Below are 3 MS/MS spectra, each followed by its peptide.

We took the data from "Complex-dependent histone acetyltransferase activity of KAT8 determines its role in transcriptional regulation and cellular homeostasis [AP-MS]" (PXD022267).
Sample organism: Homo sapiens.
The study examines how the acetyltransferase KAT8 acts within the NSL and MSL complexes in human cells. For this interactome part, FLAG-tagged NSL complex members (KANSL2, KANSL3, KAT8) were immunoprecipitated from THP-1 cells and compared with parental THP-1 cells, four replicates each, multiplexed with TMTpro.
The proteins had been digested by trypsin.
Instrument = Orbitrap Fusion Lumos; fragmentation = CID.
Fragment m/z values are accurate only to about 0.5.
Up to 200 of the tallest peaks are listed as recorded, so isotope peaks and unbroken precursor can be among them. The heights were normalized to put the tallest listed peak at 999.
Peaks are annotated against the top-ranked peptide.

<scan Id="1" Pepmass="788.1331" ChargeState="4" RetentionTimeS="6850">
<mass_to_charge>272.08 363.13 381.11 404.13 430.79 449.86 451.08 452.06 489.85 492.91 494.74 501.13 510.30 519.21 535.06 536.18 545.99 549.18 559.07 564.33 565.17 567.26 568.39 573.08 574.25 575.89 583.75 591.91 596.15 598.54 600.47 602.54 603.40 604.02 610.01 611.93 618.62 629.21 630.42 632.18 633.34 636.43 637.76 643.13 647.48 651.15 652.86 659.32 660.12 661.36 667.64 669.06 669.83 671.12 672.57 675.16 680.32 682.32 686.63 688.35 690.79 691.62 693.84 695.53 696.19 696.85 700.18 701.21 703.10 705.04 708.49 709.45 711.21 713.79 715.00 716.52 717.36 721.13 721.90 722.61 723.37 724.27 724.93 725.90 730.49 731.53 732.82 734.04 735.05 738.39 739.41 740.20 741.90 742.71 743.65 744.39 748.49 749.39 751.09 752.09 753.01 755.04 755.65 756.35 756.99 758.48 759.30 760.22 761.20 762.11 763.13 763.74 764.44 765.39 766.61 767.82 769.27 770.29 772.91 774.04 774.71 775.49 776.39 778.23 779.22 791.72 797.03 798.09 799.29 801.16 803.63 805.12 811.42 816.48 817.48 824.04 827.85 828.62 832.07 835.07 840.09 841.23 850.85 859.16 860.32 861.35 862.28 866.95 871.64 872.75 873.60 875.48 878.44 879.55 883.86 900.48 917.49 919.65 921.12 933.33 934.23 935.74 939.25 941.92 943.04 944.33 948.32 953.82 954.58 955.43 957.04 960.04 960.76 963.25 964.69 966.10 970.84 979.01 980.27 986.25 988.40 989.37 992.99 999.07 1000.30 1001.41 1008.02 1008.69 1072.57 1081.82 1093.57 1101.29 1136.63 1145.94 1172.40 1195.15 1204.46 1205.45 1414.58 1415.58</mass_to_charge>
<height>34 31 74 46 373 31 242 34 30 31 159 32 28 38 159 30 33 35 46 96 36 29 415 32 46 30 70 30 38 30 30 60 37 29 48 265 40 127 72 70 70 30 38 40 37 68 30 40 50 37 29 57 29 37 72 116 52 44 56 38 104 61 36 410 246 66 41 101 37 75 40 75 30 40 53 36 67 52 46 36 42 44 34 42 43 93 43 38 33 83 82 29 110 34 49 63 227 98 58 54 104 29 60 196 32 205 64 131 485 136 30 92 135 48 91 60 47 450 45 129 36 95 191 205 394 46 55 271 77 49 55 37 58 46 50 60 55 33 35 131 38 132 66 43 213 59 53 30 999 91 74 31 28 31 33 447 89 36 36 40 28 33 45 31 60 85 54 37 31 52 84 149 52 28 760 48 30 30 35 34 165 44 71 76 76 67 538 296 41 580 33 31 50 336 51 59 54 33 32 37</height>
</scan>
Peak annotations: 272.08 y2, 501.13 y4, 629.21 y5, 690.79 y12++, 748.49 y13++, 798.09 y14++, 871.64 y15++, 964.69 y16++, 1008.02 y17++, 1081.82 y18++, 1145.94 y19++, 535.06 b2, 632.18 b3, 761.20 b4, 860.32 b5, 430.79 b5++, 988.40 b6, 568.39 b7++, 536.18 b2 M+1, 762.11 b4 M+1, 861.35 b5 M+1, 989.37 b6 M+1
Possible sequences:
* [+304.2071]-DDPEVQFSWFVDDVEVHTAQTQPR: 98%
Calculated monoisotopic mass: 3148.5062 Da; Error: -0.9 ppm; Intensity explained: 33%

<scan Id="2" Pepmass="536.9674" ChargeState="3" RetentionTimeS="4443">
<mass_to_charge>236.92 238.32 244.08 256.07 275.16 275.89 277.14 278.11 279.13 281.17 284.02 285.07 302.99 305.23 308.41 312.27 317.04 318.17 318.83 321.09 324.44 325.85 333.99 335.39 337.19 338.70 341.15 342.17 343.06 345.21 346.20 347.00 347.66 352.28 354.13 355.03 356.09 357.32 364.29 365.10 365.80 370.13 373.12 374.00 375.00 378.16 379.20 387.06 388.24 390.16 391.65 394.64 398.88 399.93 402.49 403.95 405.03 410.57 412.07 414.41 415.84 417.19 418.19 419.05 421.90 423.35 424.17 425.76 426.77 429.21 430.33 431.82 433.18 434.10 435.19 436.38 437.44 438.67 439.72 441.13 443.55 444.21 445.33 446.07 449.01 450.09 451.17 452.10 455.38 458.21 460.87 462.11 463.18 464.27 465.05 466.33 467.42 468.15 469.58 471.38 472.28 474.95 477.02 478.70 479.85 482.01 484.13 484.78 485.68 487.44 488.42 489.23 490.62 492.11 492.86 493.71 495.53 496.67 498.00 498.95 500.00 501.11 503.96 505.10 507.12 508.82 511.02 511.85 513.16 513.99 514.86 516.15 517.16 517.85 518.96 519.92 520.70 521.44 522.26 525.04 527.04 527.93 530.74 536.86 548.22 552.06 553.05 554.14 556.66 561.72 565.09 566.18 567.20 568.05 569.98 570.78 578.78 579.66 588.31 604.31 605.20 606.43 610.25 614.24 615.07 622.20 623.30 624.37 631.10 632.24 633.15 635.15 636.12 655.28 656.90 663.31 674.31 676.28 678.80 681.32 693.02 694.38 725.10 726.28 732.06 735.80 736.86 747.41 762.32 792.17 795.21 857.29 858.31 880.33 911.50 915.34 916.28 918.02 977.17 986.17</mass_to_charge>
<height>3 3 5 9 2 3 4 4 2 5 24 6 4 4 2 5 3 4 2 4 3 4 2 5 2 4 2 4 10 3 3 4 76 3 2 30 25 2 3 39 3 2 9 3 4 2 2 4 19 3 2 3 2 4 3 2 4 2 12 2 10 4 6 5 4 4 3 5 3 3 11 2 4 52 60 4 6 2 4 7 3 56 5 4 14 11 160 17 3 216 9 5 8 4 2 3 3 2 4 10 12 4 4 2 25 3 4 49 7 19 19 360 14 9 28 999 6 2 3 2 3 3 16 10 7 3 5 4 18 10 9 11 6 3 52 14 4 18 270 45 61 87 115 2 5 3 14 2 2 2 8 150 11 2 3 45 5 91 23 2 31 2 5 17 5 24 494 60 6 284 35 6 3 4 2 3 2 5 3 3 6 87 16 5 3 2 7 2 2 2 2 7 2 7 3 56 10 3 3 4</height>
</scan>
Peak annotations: 451.17 y1, 566.18 y2, 623.30 y3, 694.38 y4, 347.66 y4++, 489.23 y6++, 588.31 y8++, 434.10 b1, 632.24 b3, 365.10 b4++, 915.34 b5, 458.21 b5++, 493.71 b6++, 522.26 b7++, 605.20 y3-H2O, 484.78 b6-H2O++, 570.78 b8-H2O++, 452.10 y1 M+1, 567.20 y2 M+1, 624.37 y3 M+1, 633.15 b3 M+1, 916.28 b5 M+1
Possible sequences:
* [+304.2071]-EPTPWAGDK[+304.2071]: 99%
Calculated monoisotopic mass: 1607.8805 Da; Error: -0.1 ppm; Intensity explained: 69%; Source protein: Male-specific lethal 1 homolog (MSL1, Q68DK7)

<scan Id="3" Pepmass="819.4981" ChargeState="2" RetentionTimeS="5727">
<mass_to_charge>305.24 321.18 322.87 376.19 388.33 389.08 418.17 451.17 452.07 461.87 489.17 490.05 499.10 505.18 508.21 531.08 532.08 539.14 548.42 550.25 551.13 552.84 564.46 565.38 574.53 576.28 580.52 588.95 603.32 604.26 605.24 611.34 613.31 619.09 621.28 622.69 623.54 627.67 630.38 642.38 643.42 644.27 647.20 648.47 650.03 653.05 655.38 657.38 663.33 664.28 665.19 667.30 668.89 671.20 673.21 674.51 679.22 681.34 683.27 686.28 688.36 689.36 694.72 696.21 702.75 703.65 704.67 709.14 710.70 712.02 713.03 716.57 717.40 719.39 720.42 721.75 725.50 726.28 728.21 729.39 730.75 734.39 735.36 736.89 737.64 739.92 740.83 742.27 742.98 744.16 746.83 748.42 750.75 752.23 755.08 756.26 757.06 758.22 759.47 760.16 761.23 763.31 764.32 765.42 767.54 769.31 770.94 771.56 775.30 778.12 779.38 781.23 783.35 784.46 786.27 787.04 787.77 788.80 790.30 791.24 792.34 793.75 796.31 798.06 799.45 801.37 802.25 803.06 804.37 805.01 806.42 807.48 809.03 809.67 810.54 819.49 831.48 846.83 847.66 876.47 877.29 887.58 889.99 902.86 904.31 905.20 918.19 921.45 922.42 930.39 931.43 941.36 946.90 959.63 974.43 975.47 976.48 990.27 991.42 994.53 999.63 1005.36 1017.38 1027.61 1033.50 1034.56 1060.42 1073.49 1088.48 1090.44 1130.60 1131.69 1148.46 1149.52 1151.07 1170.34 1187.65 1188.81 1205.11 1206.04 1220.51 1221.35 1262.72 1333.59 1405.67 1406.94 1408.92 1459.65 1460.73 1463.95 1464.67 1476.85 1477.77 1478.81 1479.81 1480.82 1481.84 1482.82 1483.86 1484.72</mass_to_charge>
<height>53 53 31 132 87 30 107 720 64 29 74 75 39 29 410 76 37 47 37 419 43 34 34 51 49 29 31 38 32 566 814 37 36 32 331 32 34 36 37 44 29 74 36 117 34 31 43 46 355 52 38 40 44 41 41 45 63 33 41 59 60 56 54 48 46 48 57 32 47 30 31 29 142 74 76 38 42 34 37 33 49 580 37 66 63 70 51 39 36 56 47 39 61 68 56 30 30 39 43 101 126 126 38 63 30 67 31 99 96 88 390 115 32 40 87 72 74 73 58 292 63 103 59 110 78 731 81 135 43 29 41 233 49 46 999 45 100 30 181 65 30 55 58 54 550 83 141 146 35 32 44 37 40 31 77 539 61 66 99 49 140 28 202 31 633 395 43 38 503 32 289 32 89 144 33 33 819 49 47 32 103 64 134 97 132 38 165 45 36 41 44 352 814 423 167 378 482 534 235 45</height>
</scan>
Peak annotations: 451.17 y1, 550.25 y2, 663.33 y3, 734.39 y4, 1033.50 y6, 1148.46 y7, 605.24 b3, 791.24 b4, 904.31 b5, 975.47 b6, 1088.48 b7, 1187.65 b8, 717.40 y4-NH3, 1130.60 y7-H2O, 763.31 a4, 810.54 p-H2O++, 452.07 y1 M+1, 551.13 y2 M+1, 664.28 y3 M+1, 735.36 y4 M+1, 792.34 b4 M+1, 905.20 b5 M+1, 976.48 b6 M+1, 1034.56 y6 M+1, 1131.69 y7-H2O M+1, 1188.81 b8 M+1
Possible sequences:
* [+304.2071]-GQDWIALVK[+304.2071]: 99%
Calculated monoisotopic mass: 1636.9798 Da; Error: +1.1 ppm; Intensity explained: 36%; Source protein: Isoform 2 of PHD finger protein 20-like protein 1 (PHF20L1, A8MW92-2)